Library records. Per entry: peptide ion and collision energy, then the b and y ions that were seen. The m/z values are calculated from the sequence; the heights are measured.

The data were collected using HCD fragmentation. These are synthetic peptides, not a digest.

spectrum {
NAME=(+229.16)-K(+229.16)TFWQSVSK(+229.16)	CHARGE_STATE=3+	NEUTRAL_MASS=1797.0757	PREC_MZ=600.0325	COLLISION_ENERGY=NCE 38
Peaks
294.218:130 <b1^2>
344.742:290 <b2^2>
376.276:370 <y1>
418.276:709 <b3^2>
463.308:999 <y2>
482.277:20 <y6^2>
511.315:569 <b4^2>
562.376:410 <y3>
575.345:889 <b5^2>
587.428:120 <b1>
618.861:639 <b6^2>
649.408:929 <y4>
668.395:170 <b7^2>
688.476:70 <b2>
711.911:90 <b8^2>
777.467:330 <y5>
835.544:120 <b3>
963.546:160 <y6>
1021.624:60 <b4>
1110.615:60 <y7>
1149.682:50 <b5>
1211.662:70 <y8>
1236.714:50 <b6>
1335.782:20 <b7>
}

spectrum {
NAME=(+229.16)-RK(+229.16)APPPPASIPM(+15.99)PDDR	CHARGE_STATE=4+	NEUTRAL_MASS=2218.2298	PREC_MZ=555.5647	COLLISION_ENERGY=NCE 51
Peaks
175.119:569 <y1>
248.515:10 <b2^3>
251.616:10 <y4^2>
272.194:40 <b3^3>
290.146:759 <y2>
304.545:230 <b4^3>
336.895:999 <b5^3>
369.246:410 <b6^3>
372.268:50 <b2^2>
386.271:80 <b1>
401.597:60 <b7^3>
405.173:50 <y3>
407.787:100 <b3^2>
456.313:190 <b4^2>
502.226:310 <y4>
504.840:420 <b5^2>
553.366:340 <b6^2>
601.892:140 <b7^2>
637.411:70 <b8^2>
649.261:30 <y5>
680.927:10 <b9^2>
737.469:20 <b10^2>
743.529:20 <b2>
746.314:30 <y6>
814.566:30 <b3>
911.619:10 <b4>
}

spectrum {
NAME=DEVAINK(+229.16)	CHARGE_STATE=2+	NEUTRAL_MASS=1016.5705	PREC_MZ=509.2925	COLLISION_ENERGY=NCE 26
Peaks
245.077:659 <b2>
337.724:30 <y4^2>
344.145:529 <b3>
376.276:150 <y1>
387.258:90 <y5^2>
415.182:519 <b4>
490.319:999 <y2>
528.266:60 <b5>
603.403:529 <y3>
674.440:569 <y4>
773.508:40 <y5>
}

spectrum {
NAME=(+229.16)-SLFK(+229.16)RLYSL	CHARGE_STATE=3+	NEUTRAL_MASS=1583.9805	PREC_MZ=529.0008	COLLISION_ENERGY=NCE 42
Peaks
132.102:358 <y1>
219.134:528 <y2>
317.202:547 <b1>
382.197:38 <y3>
430.286:999 <b2>
467.810:698 <b4^2>
504.824:38 <y6^2>
545.860:57 <b5^2>
577.355:170 <b3>
578.358:189 <y7^2>
634.900:170 <y8^2>
651.382:75 <y5>
1155.709:19 <y7>
}

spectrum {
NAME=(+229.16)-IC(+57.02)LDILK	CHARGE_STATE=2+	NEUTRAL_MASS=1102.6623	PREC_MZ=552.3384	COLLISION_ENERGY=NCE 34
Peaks
147.113:330 <y1>
260.197:240 <y2>
343.254:90 <b1>
373.281:40 <y3>
503.285:100 <b2>
616.369:40 <b3>
731.396:999 <b4>
844.480:579 <b5>
957.564:200 <b6>
}

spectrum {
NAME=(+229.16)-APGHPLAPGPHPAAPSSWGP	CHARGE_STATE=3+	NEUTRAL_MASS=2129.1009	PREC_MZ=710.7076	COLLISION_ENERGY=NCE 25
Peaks
116.071:406 <y1>
173.092:999 <y2>
296.674:125 <b4^2>
301.207:62 <b1>
345.200:62 <b5^2>
359.171:156 <y3>
401.742:281 <b6^2>
437.261:687 <b7^2>
514.298:31 <b9^2>
592.340:375 <b4>
630.288:187 <y6>
631.354:281 <b11^2>
701.325:31 <y7>
715.399:156 <b13^2>
750.917:624 <b14^2>
769.891:187 <y16^2>
842.960:156 <b16^2>
869.415:94 <y9>
873.514:125 <b7>
886.476:437 <b17^2>
979.515:687 <b18^2>
1008.026:562 <b19^2>
1257.601:156 <y13>
1328.638:62 <y14>
}

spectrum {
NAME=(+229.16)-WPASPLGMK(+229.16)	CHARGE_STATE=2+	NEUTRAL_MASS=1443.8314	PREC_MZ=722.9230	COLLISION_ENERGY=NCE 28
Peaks
376.276:120 <y1>
387.741:30 <y5^2>
416.250:999 <b1>
431.257:20 <y6^2>
507.316:40 <y2>
513.302:10 <b2>
515.302:110 <y8^2>
564.338:100 <y3>
584.339:40 <b3>
671.371:160 <b4>
677.422:20 <y4>
774.474:250 <y5>
861.507:90 <y6>
881.508:20 <b6>
932.544:30 <y7>
938.530:20 <b7>
1029.596:749 <y8>
1069.570:20 <b8>
}

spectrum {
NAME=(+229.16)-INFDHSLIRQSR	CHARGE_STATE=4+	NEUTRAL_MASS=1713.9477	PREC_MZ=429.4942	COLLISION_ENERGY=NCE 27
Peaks
175.119:30 <y1>
262.151:10 <y2>
330.201:10 <y5^2>
332.861:360 <y8^3>
343.254:90 <b1>
371.204:60 <y9^3>
386.743:110 <y6^2>
390.210:30 <y3>
420.227:70 <y10^3>
428.729:110 <b5^2>
430.259:999 <y7^2>
442.589:10 <b9^3>
457.297:350 <b2>
472.245:40 <b6^2>
498.789:629 <y8^2>
514.286:20 <b11^3>
528.787:20 <b7^2>
556.302:200 <y9^2>
604.366:100 <b3>
629.836:30 <y10^2>
686.858:40 <y11^2>
719.393:210 <b4>
}

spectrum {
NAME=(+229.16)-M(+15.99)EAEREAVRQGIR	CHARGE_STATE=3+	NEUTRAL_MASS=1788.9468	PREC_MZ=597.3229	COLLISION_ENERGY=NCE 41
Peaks
175.119:999 <y1>
288.203:133 <y2>
345.224:133 <y3>
400.248:300 <y7^2>
431.718:67 <b5^2>
464.770:233 <y8^2>
473.283:300 <y4>
542.820:300 <y9^2>
607.342:100 <y10^2>
642.860:333 <y11^2>
659.343:166 <b9^2>
707.381:466 <y12^2>
799.490:133 <y7>
928.532:166 <y8>
}

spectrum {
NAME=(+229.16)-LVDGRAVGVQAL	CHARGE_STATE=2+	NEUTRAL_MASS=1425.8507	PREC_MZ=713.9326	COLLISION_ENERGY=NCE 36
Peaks
132.102:100 <y1>
203.139:50 <y2>
331.198:40 <y3>
343.254:569 <b1>
421.258:60 <b6^2>
442.323:340 <b2>
470.793:60 <b7^2>
499.303:150 <b8^2>
548.837:140 <b9^2>
557.350:859 <b3>
612.867:509 <b10^2>
614.371:30 <b4>
648.385:210 <b11^2>
657.393:669 <y7>
770.472:40 <b5>
813.494:20 <y8>
870.516:999 <y9>
985.543:340 <y10>
997.599:20 <b8>
1084.611:250 <y11>
1096.668:30 <b9>
1224.726:20 <b10>
}